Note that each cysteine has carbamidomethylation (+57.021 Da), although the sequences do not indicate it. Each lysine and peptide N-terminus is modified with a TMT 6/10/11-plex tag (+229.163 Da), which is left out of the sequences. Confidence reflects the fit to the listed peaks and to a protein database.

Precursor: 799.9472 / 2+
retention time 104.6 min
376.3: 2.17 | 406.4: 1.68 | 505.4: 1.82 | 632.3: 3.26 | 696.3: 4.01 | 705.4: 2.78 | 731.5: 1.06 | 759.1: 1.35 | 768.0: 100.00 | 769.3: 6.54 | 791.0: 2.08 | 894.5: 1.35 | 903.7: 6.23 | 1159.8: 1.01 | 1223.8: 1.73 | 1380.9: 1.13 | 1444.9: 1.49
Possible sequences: {"GFM[+15.9949]DVVSIEK": 0.90}
Mods: oxidation on M3; Calculated mass: 1597.8791 Da; Backbone bonds with an ion: 4 of 9; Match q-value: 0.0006; Source protein: 40S ribosomal protein S4 (PAPYR_1724, A0ABQ8UVP0); Protein positions: 85-94; Neutral mass: 1597.880 Da; Specificity: one end was not made by the enzyme; Order not fixed by the main ion series: G1-D4, S7-I8
Matched peaks:
  376.3 y1
  406.4 a2
  505.4 y2
  696.3 b4
  705.4 y4
  791.0 precursor-H2O++
  894.5 b6
  903.7 y6

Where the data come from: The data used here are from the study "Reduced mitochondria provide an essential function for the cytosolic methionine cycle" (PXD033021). Species of origin: Paratrimastix pyriformis. Sample details: material: cells; tmt channels: differential centrifugation subcellular fractions (LOPIT). Proteolytic enzyme: trypsin. Acquisition: CID on Orbitrap Fusion. Expect fragment mass errors of up to 0.5 m/z.